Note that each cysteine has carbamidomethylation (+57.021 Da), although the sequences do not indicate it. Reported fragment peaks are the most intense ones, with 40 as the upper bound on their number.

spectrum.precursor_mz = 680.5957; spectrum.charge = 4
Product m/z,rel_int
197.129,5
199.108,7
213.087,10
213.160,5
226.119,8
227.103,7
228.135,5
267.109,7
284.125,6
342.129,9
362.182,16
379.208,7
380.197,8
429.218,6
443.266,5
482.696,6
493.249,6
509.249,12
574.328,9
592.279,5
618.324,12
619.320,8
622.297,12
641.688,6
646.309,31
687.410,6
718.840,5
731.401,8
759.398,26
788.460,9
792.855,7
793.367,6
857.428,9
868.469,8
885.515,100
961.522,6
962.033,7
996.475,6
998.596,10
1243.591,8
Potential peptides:
1. [-17.0265]-QLHFHLPEGSNPDEHLPTIANTLR (secure)
Mods: cyclisation to pyroglutamate on the N-terminus
Elemental formula: C121H183N35O37
Monoisotopic mass: 2718.3514 Da
Intensity explained: 74%
Bond coverage: 12 of 23
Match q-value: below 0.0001
Taxon: Cupriavidus metallidurans
Neutral mass: 2718.354 Da
Annotated peaks: 574.328 is y_5, 687.410 is y_6, 788.460 is y_7, 885.515 is y_8, 443.266 is y_8++, 998.596 is y_9, 362.182 is b_3, 509.249 is b_4, 646.309 is b_5, 759.398 is b_6, 380.197 is b_6++, 493.249 is b_8++, 1243.591 is b_11, 622.297 is b_11++, 792.855 is b_14++, 197.129 is a_2, 731.401 is a_6, 199.108 is int(PT), 213.087 is int(PD), 227.103 is int(PE), 267.109 is int(EH), 284.125 is int(PEG), 342.129 is int(PDE)

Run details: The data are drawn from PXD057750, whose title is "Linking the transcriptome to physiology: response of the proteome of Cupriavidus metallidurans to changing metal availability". The sample is from Cupriavidus metallidurans CH34. Experimental condition: medium: Tris-buffered mineral salt medium with sodium gluconate. The enzyme used for digestion was trypsin. Mass spectrometer: Orbitrap Exploris 480. Fragmentation method: HCD.